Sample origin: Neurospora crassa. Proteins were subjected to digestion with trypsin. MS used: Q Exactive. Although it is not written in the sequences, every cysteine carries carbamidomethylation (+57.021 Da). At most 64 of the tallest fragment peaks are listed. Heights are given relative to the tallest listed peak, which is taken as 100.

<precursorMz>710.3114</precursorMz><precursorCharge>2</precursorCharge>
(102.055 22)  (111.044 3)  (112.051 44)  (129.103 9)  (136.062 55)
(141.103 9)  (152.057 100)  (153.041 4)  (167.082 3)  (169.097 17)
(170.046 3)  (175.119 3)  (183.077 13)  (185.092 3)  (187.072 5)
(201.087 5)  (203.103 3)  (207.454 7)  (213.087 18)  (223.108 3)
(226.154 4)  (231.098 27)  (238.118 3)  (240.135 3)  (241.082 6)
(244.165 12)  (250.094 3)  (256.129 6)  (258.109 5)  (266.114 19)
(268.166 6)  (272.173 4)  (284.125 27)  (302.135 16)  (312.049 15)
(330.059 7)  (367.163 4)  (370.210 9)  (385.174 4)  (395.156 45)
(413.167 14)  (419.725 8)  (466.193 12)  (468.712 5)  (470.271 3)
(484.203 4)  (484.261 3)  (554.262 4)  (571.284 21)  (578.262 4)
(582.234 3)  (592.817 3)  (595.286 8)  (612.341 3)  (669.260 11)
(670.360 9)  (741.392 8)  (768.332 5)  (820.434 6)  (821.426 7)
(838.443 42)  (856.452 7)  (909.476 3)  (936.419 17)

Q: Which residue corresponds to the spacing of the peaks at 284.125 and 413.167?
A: It works out to 129.042, which fits glutamate (E) (residue mass 129.043).

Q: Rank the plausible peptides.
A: [-17.0265]-QATEAPAVSNGS[+79.9663]PK (confident, 98%)

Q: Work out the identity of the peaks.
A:
  244.165 y2
  582.234 y5
  669.260 y6
  768.332 y7
  936.419 y9
  468.712 y9++
  183.077 b2
  284.125 b3
  413.167 b4
  484.203 b5
  129.103 y1-H2O
  226.154 y2-H2O
  370.210 y4-H3PO4
  571.284 y6-H3PO4
  670.360 y7-H3PO4
  741.392 y8-H3PO4
  838.443 y9-H3PO4
  419.725 y9-H3PO4++
  909.476 y10-H3PO4
  266.114 b3-H2O
  395.156 b4-H2O
  466.193 b5-H2O
  256.129 a3
  385.174 a4
  240.135 int(APA)
  268.166 int(PAV)
  302.135 int(ATE)
  102.055 Imm-E

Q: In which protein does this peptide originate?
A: Terpene cyclase/mutase family member (NCU01119, Q1K768), residues 6 to 19.

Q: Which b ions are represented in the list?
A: b2, b3, b4 and b5.